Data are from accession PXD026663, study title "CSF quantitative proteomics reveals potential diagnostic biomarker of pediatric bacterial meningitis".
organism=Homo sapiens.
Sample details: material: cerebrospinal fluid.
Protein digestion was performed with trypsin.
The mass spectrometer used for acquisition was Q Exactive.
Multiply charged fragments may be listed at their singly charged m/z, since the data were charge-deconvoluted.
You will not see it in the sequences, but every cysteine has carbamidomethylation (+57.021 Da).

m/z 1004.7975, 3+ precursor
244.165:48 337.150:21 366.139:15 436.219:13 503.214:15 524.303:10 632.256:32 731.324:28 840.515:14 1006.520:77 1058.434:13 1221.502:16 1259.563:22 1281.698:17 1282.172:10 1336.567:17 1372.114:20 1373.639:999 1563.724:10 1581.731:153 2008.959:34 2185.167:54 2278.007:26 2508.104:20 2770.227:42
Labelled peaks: 244.165 -> y2 +PK
Peptide call: CRHHSGYLADDEASHSMCSARVQLPK
Match confidence: 10%
Next best: VQEEFDIDM[+15.9949]DAPETERAAVAIQ[+0.9840]SQFR [10%]; VQEEFDIDM[+15.9949]DAPETERAAVAIQSQ[+0.9840]FR [10%]; VQ[+0.9840]EEFDIDM[+15.9949]DAPETERAAVAIQSQFR [10%]
Measured neutral mass: 3011.371 Da